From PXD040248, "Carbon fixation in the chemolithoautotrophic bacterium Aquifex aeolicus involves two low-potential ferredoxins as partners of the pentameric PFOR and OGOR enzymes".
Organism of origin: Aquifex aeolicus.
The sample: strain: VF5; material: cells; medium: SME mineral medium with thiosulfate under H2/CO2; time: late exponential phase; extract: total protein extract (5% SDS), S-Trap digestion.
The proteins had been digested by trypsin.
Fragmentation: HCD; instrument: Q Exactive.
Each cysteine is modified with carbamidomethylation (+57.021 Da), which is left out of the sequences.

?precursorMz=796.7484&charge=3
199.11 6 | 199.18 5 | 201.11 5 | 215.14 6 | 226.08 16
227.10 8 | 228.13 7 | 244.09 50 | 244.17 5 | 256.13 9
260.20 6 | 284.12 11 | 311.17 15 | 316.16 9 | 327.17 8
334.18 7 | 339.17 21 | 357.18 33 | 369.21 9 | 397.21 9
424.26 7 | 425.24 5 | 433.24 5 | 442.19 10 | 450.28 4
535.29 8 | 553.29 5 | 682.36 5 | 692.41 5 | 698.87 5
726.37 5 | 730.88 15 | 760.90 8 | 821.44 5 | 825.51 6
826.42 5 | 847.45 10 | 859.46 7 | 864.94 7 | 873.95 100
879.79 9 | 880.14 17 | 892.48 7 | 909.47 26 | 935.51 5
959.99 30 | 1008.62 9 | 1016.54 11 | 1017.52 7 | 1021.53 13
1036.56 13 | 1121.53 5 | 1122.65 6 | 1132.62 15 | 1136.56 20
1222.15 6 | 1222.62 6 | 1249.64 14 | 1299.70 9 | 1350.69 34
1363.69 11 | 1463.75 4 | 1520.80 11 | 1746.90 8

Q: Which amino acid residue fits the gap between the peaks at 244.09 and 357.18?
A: The observed gap, 113.09, agrees with the residue mass of leucine or isoleucine (L/I), 113.08.

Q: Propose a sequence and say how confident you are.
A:
  ENLITAPEGITLDEAEEIFRK (prob. 0.99)

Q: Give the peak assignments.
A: 873.95 -> y(15)^2+, 244.09 -> b(2), 1350.69 -> y(11), 357.18 -> b(3), 959.99 -> y(17)^2+, 909.47 -> y(16)^2+, 339.17 -> b(3)-H2O, 1136.56 -> y(9), 226.08 -> b(2)-H2O, 1249.64 -> y(10), 1021.53 -> y(8), 1520.80 -> y(13), 1016.54 -> y(18)^2+, 284.12 -> internal PEG, 397.21 -> internal PEGI, 760.90 -> y(13)^2+, 227.10 -> internal PE, 1746.90 -> y(15), 892.48 -> y(7), 228.13 -> internal NL, 864.94 -> y(15)-H2O^2+, 199.11 -> internal PE-CO, 215.14 -> internal IT, 692.41 -> y(5), 553.29 -> b(5)-H2O, 821.44 -> y(6), 450.28 -> y(3)

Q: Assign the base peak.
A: The ion at m/z 873.95 is y(15)^2+, corresponding to the last 15 residues (PEGITLDEAEEIFRK), charge 2+.

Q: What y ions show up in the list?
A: y3, y5, y6, y7, y8, y9, y10, y11, y13, y15, y16, y17 and y18.